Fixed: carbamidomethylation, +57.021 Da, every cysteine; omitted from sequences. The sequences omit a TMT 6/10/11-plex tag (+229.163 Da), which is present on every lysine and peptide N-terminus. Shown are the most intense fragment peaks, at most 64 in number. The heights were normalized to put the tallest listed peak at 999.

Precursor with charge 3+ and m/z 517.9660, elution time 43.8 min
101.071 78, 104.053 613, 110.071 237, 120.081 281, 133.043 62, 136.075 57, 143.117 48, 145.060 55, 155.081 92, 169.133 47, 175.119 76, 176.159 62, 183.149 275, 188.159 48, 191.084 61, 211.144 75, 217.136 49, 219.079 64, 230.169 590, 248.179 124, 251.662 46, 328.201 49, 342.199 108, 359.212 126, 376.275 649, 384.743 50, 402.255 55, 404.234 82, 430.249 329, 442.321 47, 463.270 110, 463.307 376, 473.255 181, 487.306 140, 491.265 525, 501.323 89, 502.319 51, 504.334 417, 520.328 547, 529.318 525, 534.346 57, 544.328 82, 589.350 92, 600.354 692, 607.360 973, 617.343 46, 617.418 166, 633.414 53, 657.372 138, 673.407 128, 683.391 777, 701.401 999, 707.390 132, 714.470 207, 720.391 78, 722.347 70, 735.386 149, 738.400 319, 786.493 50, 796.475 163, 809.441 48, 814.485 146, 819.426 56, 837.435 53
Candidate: EAVATIMSGSK
Certainty: 99%
Modifications: only the fixed ones
Calculated mass: 1550.8744 Da
Matched intensity: 65%
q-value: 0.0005
Source protein: Protein regulator of cytokinesis 1 (PRC1, O43663)
Protein positions: 258-268
Taxon: Homo sapiens
Residues the ladder does not order: none
Interpreted peaks:
104.053: imm(M)
145.060: int SG
191.084: int MS-CO
219.079: int MS
230.169: intact tag
251.662: y3-H2O++
359.212: b1+
376.275: y1+
402.255: a2+
430.249: b2+
463.307: y2+
501.323: a3+
502.319: y3-H2O+
520.328: y3+
529.318: b3+
589.350: y4-H2O+
600.354: b4+
607.360: y4+
673.407: a5+
683.391: b5-H2O+
701.401: b5+
720.391: y5-H2O+
738.400: y5+
786.493: a6+
796.475: b6-H2O+
814.485: b6+

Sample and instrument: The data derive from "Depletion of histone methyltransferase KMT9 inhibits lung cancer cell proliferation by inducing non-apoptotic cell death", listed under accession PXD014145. The sample was sourced from Homo sapiens. The sample: strain: A549; material: cells; time: 3 days after transfection; medium: DMEM with 10% fetal calf serum; mixed conditions: siControl and siKMT9alpha knock-down, 4 replicates each. The digesting enzyme was trypsin. Instrument used: Q Exactive. Fragmentation used: HCD.